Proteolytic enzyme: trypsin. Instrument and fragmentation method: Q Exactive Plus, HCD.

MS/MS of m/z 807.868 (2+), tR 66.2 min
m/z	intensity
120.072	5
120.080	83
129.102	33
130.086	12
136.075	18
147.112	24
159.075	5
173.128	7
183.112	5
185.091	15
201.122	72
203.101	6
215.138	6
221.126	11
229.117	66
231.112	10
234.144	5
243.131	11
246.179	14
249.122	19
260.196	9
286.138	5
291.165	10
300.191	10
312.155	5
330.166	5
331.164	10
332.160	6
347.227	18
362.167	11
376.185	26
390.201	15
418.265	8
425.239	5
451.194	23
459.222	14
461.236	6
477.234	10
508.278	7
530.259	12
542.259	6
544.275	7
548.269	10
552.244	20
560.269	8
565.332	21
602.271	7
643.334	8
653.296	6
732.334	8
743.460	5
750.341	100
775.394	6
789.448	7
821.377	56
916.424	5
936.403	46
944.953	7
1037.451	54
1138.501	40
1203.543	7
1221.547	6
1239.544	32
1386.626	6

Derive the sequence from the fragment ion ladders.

Precursor neutral mass is 1613.721 Da (m/z 807.868, charge state 2+).

Here is the y series, read from the C-terminus and starting from water plus a proton (19.018):
y1 147.112: +128.094 = K
y2 234.144: +87.032 = S
y3 291.165: +57.021 = G
y4 451.194: +160.029 = C(+57.02)
y5 552.244: +101.050 = T
y6 653.296: +101.052 = T
y7 750.341: +97.045 = P
y8 821.377: +71.036 = A
y9 936.403: +115.026 = D
y10 1037.451: +101.048 = T
y11 1138.501: +101.050 = T
y12 1239.544: +101.043 = T
y13 1386.626: +147.082 = F
The whole peptide (MH+) lies 228.10 above the last y ion, matching possibly D + L/I, or E + V, or M + P, or N + N (order not shown)

b ladder, starting at 1.007 for a proton, read from the N-terminus:
b2 229.117: +228.110 = possibly D + L/I, or E + V, or M + P (order not shown)
b3 376.185: +147.068 = F
b4 477.234: +101.049 = T

That gives <gap 228.110>FTTTDAPTTC(cam)GSK; these steps do not settle the rest.

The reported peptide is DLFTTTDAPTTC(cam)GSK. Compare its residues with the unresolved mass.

228.110 = DL (calculated 228.111)
The whole peptide comes to 1613.724 Da, against 1613.721 measured.

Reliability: 99%
Peak assignments:
120.080 immonium F
129.102 y1-H2O
130.086 y1-NH3
147.112 y1
185.091 internal-TT-H2O
201.122 a2
203.101 internal-TT
221.126 internal-FT-CO
229.117 b2
231.112 internal-FT-H2O
234.144 y2
249.122 internal-FT
291.165 y3
376.185 b3
451.194 y4
459.222 b4-H2O
477.234 b4
552.244 y5
560.269 b5-H2O
653.296 y6
732.334 y7-H2O
750.341 y7
821.377 y8
936.403 y9
1037.451 y10
1138.501 y11
1221.547 y12-H2O
1239.544 y12
1386.626 y13